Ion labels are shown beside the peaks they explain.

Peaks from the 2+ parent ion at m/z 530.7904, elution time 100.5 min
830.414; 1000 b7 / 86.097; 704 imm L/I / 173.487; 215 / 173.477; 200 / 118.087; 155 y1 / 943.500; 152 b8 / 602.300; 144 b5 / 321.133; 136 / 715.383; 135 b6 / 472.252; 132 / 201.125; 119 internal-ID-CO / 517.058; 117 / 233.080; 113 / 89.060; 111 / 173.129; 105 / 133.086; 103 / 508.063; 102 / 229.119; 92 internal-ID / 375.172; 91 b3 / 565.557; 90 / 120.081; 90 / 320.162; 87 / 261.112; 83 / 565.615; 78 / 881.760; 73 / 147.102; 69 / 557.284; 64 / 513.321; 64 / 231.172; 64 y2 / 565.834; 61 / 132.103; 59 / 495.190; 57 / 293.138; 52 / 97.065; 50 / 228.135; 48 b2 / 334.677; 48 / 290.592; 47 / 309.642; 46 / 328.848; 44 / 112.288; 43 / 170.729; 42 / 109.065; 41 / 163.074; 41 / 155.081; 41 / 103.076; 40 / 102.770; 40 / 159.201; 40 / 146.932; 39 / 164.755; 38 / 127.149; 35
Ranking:
#1 NIM[Oxidation]NIIDIV: unlikely
#2 NIM[Oxidation]NLIDIV: unlikely
#3 NIM[Oxidation]NIIDLV: unlikely
Leucine and isoleucine cannot be told apart here.
Measured neutral mass: 1059.566 Da

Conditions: The sample was obtained from Homo sapiens. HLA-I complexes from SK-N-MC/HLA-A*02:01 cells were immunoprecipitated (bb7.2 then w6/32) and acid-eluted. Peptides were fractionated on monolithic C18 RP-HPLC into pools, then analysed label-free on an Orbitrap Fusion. No protease was added before measurement. MS used: Orbitrap Fusion.